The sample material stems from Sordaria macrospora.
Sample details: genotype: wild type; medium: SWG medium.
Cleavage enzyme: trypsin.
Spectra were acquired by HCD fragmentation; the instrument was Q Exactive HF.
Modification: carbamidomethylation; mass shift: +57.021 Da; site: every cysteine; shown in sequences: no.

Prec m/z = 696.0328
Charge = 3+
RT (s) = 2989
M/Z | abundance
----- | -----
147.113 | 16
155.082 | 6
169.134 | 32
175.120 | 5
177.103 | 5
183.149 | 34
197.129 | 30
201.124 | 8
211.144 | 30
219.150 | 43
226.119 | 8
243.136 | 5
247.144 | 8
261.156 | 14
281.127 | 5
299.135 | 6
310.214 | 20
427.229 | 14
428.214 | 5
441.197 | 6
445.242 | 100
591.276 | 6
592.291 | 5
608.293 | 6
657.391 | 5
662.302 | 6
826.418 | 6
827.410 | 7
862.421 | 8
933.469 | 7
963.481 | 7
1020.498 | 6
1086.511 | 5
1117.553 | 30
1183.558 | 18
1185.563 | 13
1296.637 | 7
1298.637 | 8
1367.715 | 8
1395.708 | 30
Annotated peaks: 147.113 [y1 +K]; 261.156 [y2 +N]; 445.242 [y4 +PS]; 657.391 [y6 +LV]; 247.144 [b2 +VF]; 427.229 [y4-H2O]; 428.214 [y4-NH3]; 219.150 [a2]; 281.127 [internal PSN-H2O]; 299.135 [internal PSN]; 310.214 [internal LVP]
Putative peptide: VFPLEVRDETQDLVPSNK - fairly high
Bond coverage: 5 of 17
Source protein: 2,3-bisphosphoglycerate-independent phosphoglycerate mutase (SMACR_03693, A0A8S9A4J1)
Location: 350-367
Protein's organism: Sordaria macrospora
Measured neutral mass: 2085.077 Da